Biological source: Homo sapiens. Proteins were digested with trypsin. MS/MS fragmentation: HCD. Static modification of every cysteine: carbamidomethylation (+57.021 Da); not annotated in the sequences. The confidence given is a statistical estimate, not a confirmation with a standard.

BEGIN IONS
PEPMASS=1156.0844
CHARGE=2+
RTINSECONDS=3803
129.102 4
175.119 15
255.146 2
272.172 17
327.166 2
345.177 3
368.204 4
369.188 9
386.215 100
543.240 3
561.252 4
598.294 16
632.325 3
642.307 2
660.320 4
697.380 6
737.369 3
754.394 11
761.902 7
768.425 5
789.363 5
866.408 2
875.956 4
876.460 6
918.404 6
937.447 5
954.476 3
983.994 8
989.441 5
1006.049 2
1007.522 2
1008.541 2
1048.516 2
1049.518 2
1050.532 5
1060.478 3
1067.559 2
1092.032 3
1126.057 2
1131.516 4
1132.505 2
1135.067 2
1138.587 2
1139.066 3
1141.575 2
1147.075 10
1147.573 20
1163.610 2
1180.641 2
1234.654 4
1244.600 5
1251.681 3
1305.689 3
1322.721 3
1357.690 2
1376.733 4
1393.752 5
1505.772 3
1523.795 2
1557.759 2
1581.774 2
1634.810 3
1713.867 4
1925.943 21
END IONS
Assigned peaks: {"386.215": "y3", "1925.943": "b18", "1147.573": "precursor-NH3++", "272.172": "y2", "598.294": "y5", "175.119": "y1", "754.394": "y6", "1147.075": "precursor-H2O++", "369.188": "y3-NH3", "983.994": "y18++", "761.902": "y14++", "876.460": "y16++ 13C", "697.380": "y13++", "918.404": "b8", "1050.532": "y9-NH3", "789.363": "b7", "937.447": "y8-NH3", "1393.752": "y13", "1244.600": "b12", "989.441": "b9", "561.252": "b5", "1234.654": "y11-NH3", "660.320": "b6", "875.956": "y16++", "1376.733": "y13-NH3", "1713.867": "b16", "1131.516": "b11", "368.204": "y3-H2O", "632.325": "a6", "1305.689": "y12-NH3", "1251.681": "y11", "1634.810": "y15-NH3", "1060.478": "b10", "954.476": "y8", "1092.032": "y20++", "1322.721": "y12", "543.240": "b5-H2O", "345.177": "b3", "1505.772": "y14-NH3", "737.369": "y6-NH3", "1557.759": "b15", "1163.610": "y10-NH3", "1357.690": "b13", "1067.559": "y9", "866.408": "y7-NH3", "327.166": "b3-H2O", "255.146": "y2-NH3", "1180.641": "y10", "642.307": "b6-H2O", "1048.516": "y19++"}
Peptide call: KSESEVEEAAAIIAQ[+0.9840]RPDNPR (prob. 99%)
Modifications: deamidation on Q15
Chemical formula: C96H159N29O37
Calculated mass: 2310.1452 Da
Precursor error: +3.9 ppm
Explained intensity: 91%
Residues the ladder does not order: S4-E5, A14-Q15, P17-D18